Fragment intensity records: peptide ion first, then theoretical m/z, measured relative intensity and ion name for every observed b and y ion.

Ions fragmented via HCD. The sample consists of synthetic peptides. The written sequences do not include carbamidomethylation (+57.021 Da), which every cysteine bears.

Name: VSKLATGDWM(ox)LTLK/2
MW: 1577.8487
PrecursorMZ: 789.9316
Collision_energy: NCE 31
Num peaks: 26
147.113 22 y1
187.108 11 b2
260.197 16 y2
315.203 38 b3
361.245 25 y3
428.287 88 b4
474.329 16 y4
499.324 41 b5
553.271 4 b10^2
600.372 14 b6
621.364 9 y5
657.393 4 b7
660.337 3 b12^2
696.881 39 y12^2
740.397 29 y13^2
772.420 16 b8
807.443 26 y6
922.470 10 y7
958.499 5 b9
979.492 49 y8
1080.539 75 y9
1105.535 4 b10
1151.577 100 y10
1264.661 55 y11
1319.666 5 b12
1392.755 4 y12

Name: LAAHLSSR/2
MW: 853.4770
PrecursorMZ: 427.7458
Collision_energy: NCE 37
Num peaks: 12
175.119 17 y1
185.128 29 b2
262.151 4 y2
300.167 69 y5^2
335.685 14 y6^2
349.183 51 y3
371.204 9 y7^2
393.224 6 b4
462.267 100 y4
599.326 30 y5
670.363 31 y6
741.400 17 y7

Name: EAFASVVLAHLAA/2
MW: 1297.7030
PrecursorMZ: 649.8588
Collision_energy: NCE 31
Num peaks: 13
161.092 9 y2
201.087 100 b2
348.155 77 b3
411.235 55 y4
419.193 15 b4
482.272 38 y5
506.225 6 b5
595.356 51 y6
694.425 92 y7
793.493 45 y8
880.525 92 y9
951.562 67 y10
1098.631 22 y11

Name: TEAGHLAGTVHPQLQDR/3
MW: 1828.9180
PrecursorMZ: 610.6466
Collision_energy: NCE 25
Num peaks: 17
175.119 2 y1
231.098 3 b2
378.704 6 y6^2
447.233 2 y7^2
496.215 2 b5
537.770 4 b11^2
575.802 2 y10^2
609.299 2 b6
611.320 100 y11^2
667.862 6 y12^2
736.392 2 y13^2
756.400 8 y6
764.903 2 y14^2
800.421 5 y15^2
828.410 2 b16^2
937.474 1 b10
1074.533 1 b11

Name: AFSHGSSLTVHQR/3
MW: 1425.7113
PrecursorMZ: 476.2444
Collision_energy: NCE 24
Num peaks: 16
219.113 21 b2
220.622 29 y3^2
270.156 21 y4^2
303.178 21 y2
320.680 21 y5^2
440.236 79 y3
444.714 7 b9^2
492.765 50 y9^2
539.305 36 y4
561.294 43 y10^2
604.810 100 y11^2
640.353 29 y5
674.289 14 b7
787.373 14 b8
888.421 14 b9
984.522 7 y9

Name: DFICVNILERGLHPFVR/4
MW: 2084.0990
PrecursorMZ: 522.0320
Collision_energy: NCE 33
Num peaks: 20
175.119 18 y1
259.658 15 y4^2
263.103 33 b2
274.187 2 y2
328.187 3 y5^2
421.256 6 y3
484.281 9 y12^3
491.291 12 y8^2
517.304 14 y13^3
518.309 40 y4
555.812 10 y9^2
570.647 39 y14^3
608.342 3 y15^3
612.354 34 y10^2
655.367 6 y5
668.896 27 y11^2
725.917 100 y12^2
775.452 61 y13^2
825.473 2 y7
855.467 39 y14^2

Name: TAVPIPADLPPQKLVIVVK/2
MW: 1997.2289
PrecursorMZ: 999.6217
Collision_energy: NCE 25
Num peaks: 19
147.113 2 y1
173.092 5 b2
246.181 4 y2
272.160 5 b3
345.250 3 y3
369.213 12 b4
482.297 6 b5
758.977 68 y14^2
765.414 3 b8
864.045 100 y16^2
878.498 6 b9
913.579 11 y17^2
926.569 5 b18^2
1120.745 26 y10
1233.829 10 y11
1348.856 3 y12
1516.946 43 y14
1653.994 2 b16
1727.083 7 y16

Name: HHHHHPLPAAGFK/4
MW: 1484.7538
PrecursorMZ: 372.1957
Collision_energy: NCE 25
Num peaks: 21
147.113 19 y1
211.624 2 y4^2
275.125 21 b2
294.181 8 y2
295.668 59 y6^2
299.484 6 b7^3
331.835 4 b8^3
343.655 67 b5^2
351.203 27 y3
352.211 5 y7^2
392.181 32 b6^2
412.184 7 b3
422.240 48 y4
448.723 100 b7^2
450.239 2 y12^3
493.277 36 y5
497.249 2 b8^2
532.768 17 b9^2
549.243 16 b4
590.330 61 y6
686.302 14 b5